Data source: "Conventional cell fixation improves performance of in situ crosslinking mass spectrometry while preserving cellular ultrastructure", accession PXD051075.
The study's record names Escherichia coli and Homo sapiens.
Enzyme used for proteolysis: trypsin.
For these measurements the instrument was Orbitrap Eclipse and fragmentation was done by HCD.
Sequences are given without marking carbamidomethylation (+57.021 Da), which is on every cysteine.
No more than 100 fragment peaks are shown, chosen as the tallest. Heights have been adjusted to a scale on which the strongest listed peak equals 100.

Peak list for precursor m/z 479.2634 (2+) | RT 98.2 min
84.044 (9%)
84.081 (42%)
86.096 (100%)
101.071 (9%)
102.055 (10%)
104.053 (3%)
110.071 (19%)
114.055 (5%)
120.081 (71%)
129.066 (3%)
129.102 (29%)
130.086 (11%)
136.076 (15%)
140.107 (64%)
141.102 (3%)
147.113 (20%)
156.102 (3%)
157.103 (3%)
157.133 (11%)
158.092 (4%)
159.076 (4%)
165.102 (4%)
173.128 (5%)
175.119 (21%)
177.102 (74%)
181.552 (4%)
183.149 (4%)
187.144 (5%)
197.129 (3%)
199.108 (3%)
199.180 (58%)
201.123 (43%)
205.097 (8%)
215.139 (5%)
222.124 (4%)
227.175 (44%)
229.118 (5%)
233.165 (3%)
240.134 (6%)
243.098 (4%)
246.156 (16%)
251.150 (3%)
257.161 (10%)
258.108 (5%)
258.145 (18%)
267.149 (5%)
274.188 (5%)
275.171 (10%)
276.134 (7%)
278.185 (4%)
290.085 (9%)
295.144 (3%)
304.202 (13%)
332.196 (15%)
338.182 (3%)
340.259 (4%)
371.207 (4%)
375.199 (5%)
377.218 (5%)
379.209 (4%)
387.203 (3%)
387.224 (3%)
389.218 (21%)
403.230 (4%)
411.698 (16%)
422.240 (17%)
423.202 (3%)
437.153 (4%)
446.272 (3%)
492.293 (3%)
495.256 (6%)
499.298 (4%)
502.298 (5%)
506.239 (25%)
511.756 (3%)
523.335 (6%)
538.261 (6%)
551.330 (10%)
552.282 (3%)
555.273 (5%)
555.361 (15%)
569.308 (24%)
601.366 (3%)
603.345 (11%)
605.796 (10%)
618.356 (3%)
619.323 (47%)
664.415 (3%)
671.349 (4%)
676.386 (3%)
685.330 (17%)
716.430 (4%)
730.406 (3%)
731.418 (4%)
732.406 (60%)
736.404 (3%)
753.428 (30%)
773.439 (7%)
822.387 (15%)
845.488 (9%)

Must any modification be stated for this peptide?
Yes, this peptide carries propionylation on K3.

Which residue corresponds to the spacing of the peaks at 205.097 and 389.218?
Gap of 184.121 observed, consistent with residue mass 184.121 for lysine (K) with propionylation.

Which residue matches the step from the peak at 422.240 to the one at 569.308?
With a residue mass of 147.068, phenylalanine (F) matches the gap of 147.068.

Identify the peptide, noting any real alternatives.
GFK[Propionyl]FFQK
Conf.: probable

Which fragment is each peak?
y1 +K (147.11); y2 +Q (275.17); y3 +F (422.24); y4 +F (569.31); y5 +K[Propionyl] (753.43); y5^2 (377.22); b2 +GF (205.10); b3 +K[Propionyl] (389.22); y1-H2O (129.10); y1-NH3 (130.09); y2-H2O (257.16); y2-NH3 (258.15); y4-NH3 (552.28); y5-NH3 (736.40); b3-H2O (371.21); a2 (177.10); int(FFQ) (423.20); immonium Q-NH3 (84.04); immonium K-NH3 (84.08); immonium Q (101.07); immonium F (120.08)

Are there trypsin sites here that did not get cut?
No missed sites.

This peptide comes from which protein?
Polypyrimidine tract-binding protein 1 (PTBP1, P26599, Homo sapiens), residues 509 to 515.

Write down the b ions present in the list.
b2 and b3.

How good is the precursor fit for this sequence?
The computed m/z is 479.2633; the error is therefore +0.3 ppm.